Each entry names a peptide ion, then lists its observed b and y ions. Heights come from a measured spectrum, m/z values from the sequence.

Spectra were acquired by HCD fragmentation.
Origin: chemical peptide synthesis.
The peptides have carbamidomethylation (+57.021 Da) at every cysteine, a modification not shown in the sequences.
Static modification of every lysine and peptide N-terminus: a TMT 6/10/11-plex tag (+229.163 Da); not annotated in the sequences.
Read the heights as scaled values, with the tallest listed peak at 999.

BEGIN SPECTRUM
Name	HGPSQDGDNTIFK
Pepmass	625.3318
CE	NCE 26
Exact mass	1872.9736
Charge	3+
# m/z (Th), int, ion
318.72, 20, y3^2+
367.23, 60, b1
368.70, 30, b5^2+
376.28, 210, y1
424.25, 30, b2
426.21, 120, b6^2+
454.72, 40, b7^2+
512.24, 220, b8^2+
523.34, 999, y2
569.26, 310, b9^2+
608.34, 30, b4
619.78, 500, b10^2+
636.43, 310, y3
676.33, 80, b11^2+
736.39, 40, b5
737.48, 100, y4
749.86, 20, b12^2+
754.38, 10, y12^2+
851.42, 30, b6
851.52, 30, y5
908.44, 20, b7
1023.47, 60, b8
1137.51, 30, b9
1238.56, 20, b10
END SPECTRUM

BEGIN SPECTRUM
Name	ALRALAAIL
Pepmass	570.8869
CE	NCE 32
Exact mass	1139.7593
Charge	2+
# m/z (Th), int, ion
245.19, 10, y2
413.28, 10, b6^2+
448.80, 60, b7^2+
505.34, 110, b8^2+
570.39, 70, b3
571.38, 999, y6
896.59, 20, b7
END SPECTRUM

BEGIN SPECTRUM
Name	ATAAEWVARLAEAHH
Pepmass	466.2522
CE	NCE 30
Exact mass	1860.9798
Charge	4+
# m/z (Th), int, ion
156.08, 40, y1
301.21, 70, b1
335.19, 20, y9^3+
364.17, 30, y3
397.21, 30, y10^3+
402.26, 230, b2
417.22, 70, y7^2+
452.74, 490, y8^2+
473.29, 999, b3
502.28, 789, y9^2+
544.33, 829, b4
593.33, 10, b9^2+
595.31, 749, y10^2+
659.84, 240, y11^2+
673.37, 669, b5
677.34, 30, y6
695.35, 50, y12^2+
859.45, 60, b6
904.47, 20, y8
END SPECTRUM

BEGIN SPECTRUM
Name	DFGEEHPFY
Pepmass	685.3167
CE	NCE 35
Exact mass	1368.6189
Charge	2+
# m/z (Th), int, ion
182.08, 50, y1
329.15, 470, y2
345.20, 210, b1
426.20, 440, y3
472.72, 669, b6^2+
492.27, 90, b2
521.25, 130, b7^2+
549.29, 110, b3
563.26, 10, y4
594.78, 70, b8^2+
678.33, 450, b4
807.37, 999, b5
944.43, 310, b6
END SPECTRUM

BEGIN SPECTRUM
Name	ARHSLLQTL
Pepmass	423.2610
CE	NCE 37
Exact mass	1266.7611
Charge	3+
# m/z (Th), int, ion
132.10, 430, y1
229.16, 20, b2^2+
233.15, 280, y2
297.69, 70, b3^2+
301.21, 30, b1
341.20, 480, b4^2+
397.75, 999, b5^2+
454.29, 679, b6^2+
457.31, 70, b2
518.32, 350, b7^2+
681.40, 70, b4
794.48, 140, b5
907.57, 90, b6
END SPECTRUM

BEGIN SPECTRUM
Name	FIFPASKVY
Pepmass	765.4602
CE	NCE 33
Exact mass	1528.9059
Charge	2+
# m/z (Th), int, ion
377.24, 859, b1
447.27, 50, y6^2+
490.32, 839, b2
625.39, 390, b7^2+
637.39, 789, b3
638.41, 350, y3
674.92, 529, b8^2+
725.44, 150, y4
734.44, 30, b4
796.48, 90, y5
805.48, 80, b5
892.51, 40, b6
893.53, 999, y6
1040.60, 539, y7
1153.68, 230, y8
END SPECTRUM

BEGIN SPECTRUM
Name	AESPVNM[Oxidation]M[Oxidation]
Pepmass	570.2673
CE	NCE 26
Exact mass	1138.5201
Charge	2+
# m/z (Th), int, ion
166.05, 190, y1
313.09, 330, y2
427.13, 370, y3
430.25, 50, b2
517.28, 220, b3
623.25, 70, y5
713.40, 999, b5
827.45, 619, b6
974.48, 210, b7
END SPECTRUM